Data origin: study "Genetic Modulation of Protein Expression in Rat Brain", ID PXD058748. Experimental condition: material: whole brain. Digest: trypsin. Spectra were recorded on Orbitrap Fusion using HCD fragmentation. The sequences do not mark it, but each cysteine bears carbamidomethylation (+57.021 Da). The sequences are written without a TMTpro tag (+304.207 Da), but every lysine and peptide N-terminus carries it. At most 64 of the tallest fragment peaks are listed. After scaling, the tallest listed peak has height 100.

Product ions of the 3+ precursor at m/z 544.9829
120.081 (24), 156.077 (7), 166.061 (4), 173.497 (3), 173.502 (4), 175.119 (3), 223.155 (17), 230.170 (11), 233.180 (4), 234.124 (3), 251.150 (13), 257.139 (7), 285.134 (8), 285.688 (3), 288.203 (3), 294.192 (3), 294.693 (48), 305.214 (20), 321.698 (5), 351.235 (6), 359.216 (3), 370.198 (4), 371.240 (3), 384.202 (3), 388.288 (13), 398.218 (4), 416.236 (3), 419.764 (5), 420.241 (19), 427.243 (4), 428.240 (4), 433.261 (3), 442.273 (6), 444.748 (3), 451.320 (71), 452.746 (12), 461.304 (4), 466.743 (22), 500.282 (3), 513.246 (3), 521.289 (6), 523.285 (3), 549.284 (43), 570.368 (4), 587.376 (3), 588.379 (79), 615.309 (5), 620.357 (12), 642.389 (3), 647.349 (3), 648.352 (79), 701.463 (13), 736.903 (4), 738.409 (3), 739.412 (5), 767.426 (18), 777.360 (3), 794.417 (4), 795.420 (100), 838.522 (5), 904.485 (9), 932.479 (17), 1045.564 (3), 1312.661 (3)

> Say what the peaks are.
y1 +K at 451.320, y2 +H at 588.379, y2(2+) at 294.693, y3 +I at 701.463, y3(2+) at 351.235, y4 +H at 838.522, y4(2+) at 419.764, b1 +D at 420.241, b2 +E at 549.284, b3 +V at 648.352, b4 +F at 795.420, b5 +H at 932.479, b5(2+) at 466.743, b6 +I at 1045.564, b6(2+) at 523.285, y2-H2O at 570.368, a2 at 521.289, a3 at 620.357, a4 at 767.426, a5 at 904.485, internal-HI-CO at 223.155, internal-HI at 251.150, internal-FH-CO at 257.139, internal-FH at 285.134, internal-VFH at 384.202, internal-FHI at 398.218, internal-EVFH at 513.246, Imm-F at 120.081, tag ion at 305.214

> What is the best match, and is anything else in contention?
#1 DEVFHIHK: confident, 99%